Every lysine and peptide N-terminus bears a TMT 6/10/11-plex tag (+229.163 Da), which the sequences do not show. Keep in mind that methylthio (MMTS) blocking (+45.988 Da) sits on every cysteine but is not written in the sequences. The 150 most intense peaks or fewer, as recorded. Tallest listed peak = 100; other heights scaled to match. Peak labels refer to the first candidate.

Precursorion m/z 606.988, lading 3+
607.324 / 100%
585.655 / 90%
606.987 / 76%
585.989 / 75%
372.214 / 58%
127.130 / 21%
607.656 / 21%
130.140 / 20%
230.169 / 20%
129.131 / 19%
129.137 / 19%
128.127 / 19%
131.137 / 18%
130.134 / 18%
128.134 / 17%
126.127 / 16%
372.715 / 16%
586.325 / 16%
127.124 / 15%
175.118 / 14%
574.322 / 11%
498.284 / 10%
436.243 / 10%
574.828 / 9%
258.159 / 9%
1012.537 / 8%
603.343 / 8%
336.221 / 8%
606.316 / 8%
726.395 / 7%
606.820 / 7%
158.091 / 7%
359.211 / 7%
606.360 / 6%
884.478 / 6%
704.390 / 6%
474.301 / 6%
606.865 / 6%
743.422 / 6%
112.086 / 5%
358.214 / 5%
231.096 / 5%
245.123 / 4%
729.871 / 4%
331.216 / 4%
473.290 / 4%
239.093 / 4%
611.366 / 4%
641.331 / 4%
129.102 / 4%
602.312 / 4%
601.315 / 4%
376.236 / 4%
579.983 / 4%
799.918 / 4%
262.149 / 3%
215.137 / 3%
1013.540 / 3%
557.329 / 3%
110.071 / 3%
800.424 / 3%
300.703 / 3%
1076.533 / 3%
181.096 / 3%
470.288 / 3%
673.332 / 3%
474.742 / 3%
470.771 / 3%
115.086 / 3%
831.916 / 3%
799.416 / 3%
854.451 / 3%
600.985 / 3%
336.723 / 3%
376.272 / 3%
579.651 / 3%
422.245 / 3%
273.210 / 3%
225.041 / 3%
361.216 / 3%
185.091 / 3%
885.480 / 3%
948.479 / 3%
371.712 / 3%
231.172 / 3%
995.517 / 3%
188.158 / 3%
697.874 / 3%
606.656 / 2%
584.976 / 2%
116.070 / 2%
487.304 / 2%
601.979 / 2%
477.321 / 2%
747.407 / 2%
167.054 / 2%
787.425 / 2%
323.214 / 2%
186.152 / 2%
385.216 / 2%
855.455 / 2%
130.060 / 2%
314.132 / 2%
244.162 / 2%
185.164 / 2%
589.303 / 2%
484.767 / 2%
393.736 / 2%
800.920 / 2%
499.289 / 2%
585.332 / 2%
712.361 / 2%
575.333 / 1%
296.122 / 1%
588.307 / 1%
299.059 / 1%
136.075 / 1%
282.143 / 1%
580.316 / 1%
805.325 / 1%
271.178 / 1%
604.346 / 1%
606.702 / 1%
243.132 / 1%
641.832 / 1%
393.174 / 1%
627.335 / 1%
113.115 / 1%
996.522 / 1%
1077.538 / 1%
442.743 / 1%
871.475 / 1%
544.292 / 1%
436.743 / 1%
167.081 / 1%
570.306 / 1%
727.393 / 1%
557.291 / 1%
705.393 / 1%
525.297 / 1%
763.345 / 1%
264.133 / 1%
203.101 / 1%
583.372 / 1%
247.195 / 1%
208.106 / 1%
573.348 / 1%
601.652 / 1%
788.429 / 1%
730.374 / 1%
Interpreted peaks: 112.086 imm R-17; 126.127 tag reporter; 127.124 tag reporter; 127.130 tag reporter; 128.127 tag reporter; 128.134 tag reporter; 129.131 tag reporter; 129.137 tag reporter; 130.134 tag reporter; 130.140 tag reporter; 131.137 tag reporter; 158.091 y1-17; 175.118 y1; 230.169 intact tag; 231.172 intact tag isotope; 245.123 y2-17; 258.159 b2^2+; 262.149 y2; 331.216 a1; 359.211 b1; 361.216 y3; 372.214 b4^2+; 372.715 b4^2+ isotope; 385.216 int(RLD); 436.243 b5^2+; 436.743 b5^2+ isotope; 442.743 y8-64^2+; 474.301 y4; 474.742 y8^2+; 484.767 b6^2+; 498.284 b2-17; 499.289 b2-17 isotope; 585.332 y5-18; 585.655 precursor-64^3+; 585.989 precursor-64^3+ isotope; 586.325 precursor-64^3+ 2nd isotope; 600.985 precursor-18^3+; 601.315 precursor-17^3+; 601.652 precursor-17^3+ isotope; 603.343 y5; 604.346 y5 isotope; 606.987 precursor^3+; 607.324 precursor^3+ isotope; 607.656 precursor^3+ 2nd isotope; 611.366 b3-17; 673.332 b9^2+; 704.390 y6; 705.393 y6 isotope; 726.395 b4-17; 727.393 b4-17 isotope; 729.871 b10^2+; 730.374 b10^2+ isotope; 743.422 b4; 787.425 y7-64; 788.429 y7-64 isotope; 854.451 b5-17; 855.455 b5-17 isotope; 871.475 b5; 884.478 y8-64; 885.480 y8-64 isotope; 948.479 y8; 1012.537 y9-64; 1013.540 y9-64 isotope; 1076.533 y9; 1077.538 y9 isotope
Rank 1: ERLDQPM[+15.9949]TEIVSR
Certainty: 99%
PTMs: oxidation on M7
Formula: C73[13C]4H132N21[15N]O26S
Cleavages seen: 11 of 12
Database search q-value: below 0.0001
Observed mass: 1817.942 Da

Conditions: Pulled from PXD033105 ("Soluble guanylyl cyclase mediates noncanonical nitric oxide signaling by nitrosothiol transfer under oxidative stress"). Organisms in this study: Mus musculus and Rattus norvegicus. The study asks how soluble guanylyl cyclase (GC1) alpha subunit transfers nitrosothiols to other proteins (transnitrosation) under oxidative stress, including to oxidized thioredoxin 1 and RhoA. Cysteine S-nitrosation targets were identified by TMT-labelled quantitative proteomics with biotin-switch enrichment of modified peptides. Protein cleavage by trypsin. Run on Q Exactive HF.